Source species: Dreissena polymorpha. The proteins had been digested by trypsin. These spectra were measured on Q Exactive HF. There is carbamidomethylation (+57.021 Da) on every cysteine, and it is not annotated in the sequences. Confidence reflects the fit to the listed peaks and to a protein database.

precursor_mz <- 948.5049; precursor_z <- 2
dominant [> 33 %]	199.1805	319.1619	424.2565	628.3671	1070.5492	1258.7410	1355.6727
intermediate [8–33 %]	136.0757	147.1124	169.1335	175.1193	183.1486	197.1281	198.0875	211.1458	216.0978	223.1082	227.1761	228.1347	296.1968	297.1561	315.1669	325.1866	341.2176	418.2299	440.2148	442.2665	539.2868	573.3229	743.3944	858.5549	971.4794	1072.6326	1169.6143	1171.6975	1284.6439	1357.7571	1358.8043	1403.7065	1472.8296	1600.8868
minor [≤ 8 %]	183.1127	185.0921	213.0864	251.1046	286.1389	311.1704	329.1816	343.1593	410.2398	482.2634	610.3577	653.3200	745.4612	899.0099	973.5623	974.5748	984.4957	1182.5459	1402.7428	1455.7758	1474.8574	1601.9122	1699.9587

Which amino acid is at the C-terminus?
K (lysine).

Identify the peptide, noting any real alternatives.
LINTVADVVNNDPIVGDK
Assignment confidence: near certain, 99%
Close rivals: -

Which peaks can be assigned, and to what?
147.1124 [y1]; 319.1619 [y3]; 418.2299 [y4]; 628.3671 [y6]; 743.3944 [y7]; 971.4794 [y9]; 1070.5492 [y10]; 1169.6143 [y11]; 1284.6439 [y12]; 1355.6727 [y13]; 227.1761 [b2]; 341.2176 [b3]; 442.2665 [b4]; 610.3577 [y6-H2O]; 424.2565 [b4-H2O]; 199.1805 [a2]; 183.1486 [internal PI-CO]; 185.0921 [internal DP-CO]; 198.0875 [internal NT-H2O]; 211.1458 [internal PI]; 213.0864 [internal DP]; 216.0978 [internal NT]; 228.1347 [internal IN]; 286.1389 [internal VAD]; 297.1561 [internal NTV-H2O]; 311.1704 [internal INT-H2O]; 315.1669 [internal NTV]; 329.1816 [internal INT]; 440.2148 [internal NDPI]; 482.2634 [internal PIVGD]

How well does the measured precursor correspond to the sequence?
Using the theoretical m/z of 948.5073, one obtains an error of -2.5 ppm.

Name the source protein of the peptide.
Alpha-1,4 glucan phosphorylase (DPMN_089197, A0A9D4KVI1), residues 542 to 559 (not unique: other genes encoding it, 2).